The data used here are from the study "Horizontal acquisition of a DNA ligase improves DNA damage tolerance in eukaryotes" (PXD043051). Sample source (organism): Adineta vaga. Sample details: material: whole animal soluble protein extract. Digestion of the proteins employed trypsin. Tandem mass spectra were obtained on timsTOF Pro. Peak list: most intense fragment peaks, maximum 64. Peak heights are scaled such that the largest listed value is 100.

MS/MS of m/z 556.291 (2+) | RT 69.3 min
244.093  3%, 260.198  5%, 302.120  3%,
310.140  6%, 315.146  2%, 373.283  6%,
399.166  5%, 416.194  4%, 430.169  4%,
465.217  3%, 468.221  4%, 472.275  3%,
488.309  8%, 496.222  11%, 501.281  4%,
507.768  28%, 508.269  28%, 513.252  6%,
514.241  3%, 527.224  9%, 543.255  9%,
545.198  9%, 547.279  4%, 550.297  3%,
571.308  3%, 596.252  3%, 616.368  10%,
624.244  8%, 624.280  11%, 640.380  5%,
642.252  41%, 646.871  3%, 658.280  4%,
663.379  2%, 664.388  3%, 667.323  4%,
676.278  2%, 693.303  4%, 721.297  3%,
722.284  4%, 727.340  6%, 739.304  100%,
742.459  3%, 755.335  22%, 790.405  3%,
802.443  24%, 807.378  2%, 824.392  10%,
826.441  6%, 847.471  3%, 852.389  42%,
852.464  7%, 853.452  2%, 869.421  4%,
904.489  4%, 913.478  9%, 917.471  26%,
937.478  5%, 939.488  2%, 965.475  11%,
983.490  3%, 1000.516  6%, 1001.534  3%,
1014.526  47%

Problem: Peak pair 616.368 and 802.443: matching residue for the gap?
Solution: Spacing 186.075 -> tryptophan (W), residue mass 186.079.

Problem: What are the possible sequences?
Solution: PPDWQDILK
Estimated confidence: 0.99

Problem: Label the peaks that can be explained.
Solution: internal QD = 244.093, y2 = 260.198, b3 = 310.140, internal WQ = 315.146, y3 = 373.283, internal PDW = 399.166, y4 = 488.309, b4 = 496.222, y8^2 = 507.768, y8^2+i = 508.269, internal PDWQ = 527.224, internal WQDI = 543.255, internal DWQD = 545.198, y5 = 616.368, b5 = 624.280, internal PDWQD = 642.252, b6-18 = 721.297, b6-17 = 722.284, b6 = 739.304, internal PDWQDI = 755.335, y6 = 802.443, a7 = 824.392, b7 = 852.389, y7 = 917.471, a8 = 937.478, b8 = 965.475, y8 = 1014.526